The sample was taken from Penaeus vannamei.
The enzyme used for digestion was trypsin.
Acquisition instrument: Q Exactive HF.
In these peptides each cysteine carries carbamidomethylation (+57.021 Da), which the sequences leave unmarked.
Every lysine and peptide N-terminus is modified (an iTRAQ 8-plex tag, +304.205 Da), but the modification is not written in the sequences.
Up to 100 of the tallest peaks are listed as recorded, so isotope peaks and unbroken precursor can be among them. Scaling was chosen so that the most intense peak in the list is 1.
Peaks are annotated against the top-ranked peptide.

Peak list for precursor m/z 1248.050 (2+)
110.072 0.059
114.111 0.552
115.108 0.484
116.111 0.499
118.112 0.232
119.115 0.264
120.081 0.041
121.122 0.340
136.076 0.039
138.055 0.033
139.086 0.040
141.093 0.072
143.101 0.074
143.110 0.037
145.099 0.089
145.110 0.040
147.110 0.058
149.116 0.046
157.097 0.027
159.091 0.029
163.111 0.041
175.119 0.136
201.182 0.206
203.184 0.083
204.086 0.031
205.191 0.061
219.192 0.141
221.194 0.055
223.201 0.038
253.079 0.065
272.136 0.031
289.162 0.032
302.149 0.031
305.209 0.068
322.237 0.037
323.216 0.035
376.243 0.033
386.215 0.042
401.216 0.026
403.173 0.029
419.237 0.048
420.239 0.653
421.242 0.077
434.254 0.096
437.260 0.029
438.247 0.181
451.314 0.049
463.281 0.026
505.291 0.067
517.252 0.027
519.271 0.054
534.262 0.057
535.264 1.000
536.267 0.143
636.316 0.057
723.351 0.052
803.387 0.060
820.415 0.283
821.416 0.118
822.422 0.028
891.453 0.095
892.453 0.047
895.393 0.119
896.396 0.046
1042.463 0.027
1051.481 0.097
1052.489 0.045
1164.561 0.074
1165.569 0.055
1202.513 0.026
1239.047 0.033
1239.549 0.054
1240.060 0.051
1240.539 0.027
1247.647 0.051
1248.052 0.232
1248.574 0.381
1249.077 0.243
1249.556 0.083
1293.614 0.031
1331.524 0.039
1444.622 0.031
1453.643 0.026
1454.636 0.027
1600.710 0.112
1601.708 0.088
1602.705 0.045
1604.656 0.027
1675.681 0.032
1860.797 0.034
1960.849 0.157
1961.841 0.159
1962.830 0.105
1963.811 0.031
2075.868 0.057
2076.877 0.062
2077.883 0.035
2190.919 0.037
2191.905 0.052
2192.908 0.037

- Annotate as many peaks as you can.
  114.111 [tag reporter] | 115.108 [tag reporter] | 116.111 [tag reporter] | 118.112 [tag reporter] | 119.115 [tag reporter] | 121.122 [tag reporter] | 175.119 [y1] | 272.136 [y2-NH3] | 289.162 [y2] | 302.149 [internal PGF] | 401.216 [internal PGFV] | 403.173 [y3-NH3] | 420.239 [b1] | 421.242 [b1 M+1] | 517.252 [b2-H2O] | 519.271 [y4] | 535.264 [b2] | 536.267 [b2 M+1] | 636.316 [b3] | 723.351 [b4] | 803.387 [y7-NH3] | 820.415 [y7] | 821.416 [y7 M+1] | 822.422 [y7 M+2] | 891.453 [y8] | 892.453 [y8 M+1] | 895.393 [b6] | 896.396 [b6 M+1] | 1042.463 [b7] | 1051.481 [y9] | 1052.489 [y9 M+1] | 1164.561 [y10] | 1165.569 [y10 M+1] | 1202.513 [b8] | 1239.047 [precursor-H2O++] | 1239.549 [precursor-H2O++ M+1] | 1240.060 [precursor-H2O++ M+2] | 1248.052 [precursor++] | 1293.614 [y11] | 1331.524 [b9] | 1444.622 [b10] | 1453.643 [y12] | 1454.636 [y12 M+1] | 1600.710 [y13] | 1601.708 [y13 M+1] | 1602.705 [y13 M+2] | 1604.656 [b11] | 1675.681 [b12] | 1960.849 [y17] | 1961.841 [y17 M+1] | 1962.830 [y17 M+2] | 2075.868 [b16] | 2076.877 [b16 M+1] | 2077.883 [b16 M+2]

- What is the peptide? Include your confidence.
  DN(+0.98)TSGDFCELCAPGFVMNR
Est. probability: 0.99

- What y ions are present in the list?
  y1, y2, y4, y7, y8, y9, y10, y11, y12, y13 and y17.